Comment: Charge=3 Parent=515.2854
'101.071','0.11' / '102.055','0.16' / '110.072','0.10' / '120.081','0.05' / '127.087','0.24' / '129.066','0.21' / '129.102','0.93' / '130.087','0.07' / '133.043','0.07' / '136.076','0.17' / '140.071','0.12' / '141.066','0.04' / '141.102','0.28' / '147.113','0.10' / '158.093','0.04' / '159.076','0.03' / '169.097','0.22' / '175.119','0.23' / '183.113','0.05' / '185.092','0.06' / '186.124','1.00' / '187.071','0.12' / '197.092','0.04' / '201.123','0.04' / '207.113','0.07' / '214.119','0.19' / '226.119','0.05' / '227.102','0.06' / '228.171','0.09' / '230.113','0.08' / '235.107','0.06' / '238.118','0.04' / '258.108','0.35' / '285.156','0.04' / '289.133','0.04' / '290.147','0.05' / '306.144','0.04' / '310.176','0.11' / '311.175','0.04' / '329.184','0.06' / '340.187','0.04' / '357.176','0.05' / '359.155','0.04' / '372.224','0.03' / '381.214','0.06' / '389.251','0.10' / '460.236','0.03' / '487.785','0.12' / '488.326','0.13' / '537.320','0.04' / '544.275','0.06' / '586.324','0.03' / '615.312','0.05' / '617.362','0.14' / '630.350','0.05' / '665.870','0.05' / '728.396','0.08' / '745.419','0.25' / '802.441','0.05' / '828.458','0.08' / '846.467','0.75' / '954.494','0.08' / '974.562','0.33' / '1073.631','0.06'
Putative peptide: NVAGEVKTQEVTLR [99%]
Molecular formula: C65H114N20O23
Mass error: -1.4 ppm
Share of listed intensity explained: 58%
Bond coverage: 9 of 13
Protein's organism: Homo sapiens
Explained peaks: imm. Q = 101.071; imm. E = 102.055; int(AG) = 129.066; y1-NH3 = 158.093; int(GE-CO) = 159.076; y1 = 175.119; int(VT-H2O) = 183.113; a2 = 186.124; int(GE) = 187.071; b2-NH3 = 197.092; int(VT) = 201.123; b2 = 214.119; int(VK) = 228.171; int(TQ) = 230.113; int(QE) = 258.108; b3 = 285.156; int(QEV) = 357.176; int(TQE) = 359.155; y3-NH3 = 372.224; y3 = 389.251; y8^2 = 487.785; y9^2 = 537.320; y5 = 617.362; y11^2 = 630.350; y12^2 = 665.870; y6-NH3 = 728.396; y6 = 745.419; y7-H2O = 828.458; y7 = 846.467; y8 = 974.562; y9 = 1073.631

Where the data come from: The specimen is from Homo sapiens. The sample: strain: normal human dermal fibroblasts (primary); material: cell culture supernatant (secreted proteins); treatment: untreated control; method: label-free DDA, Q Exactive. For digestion, trypsin was used. Method used for fragmentation: HCD.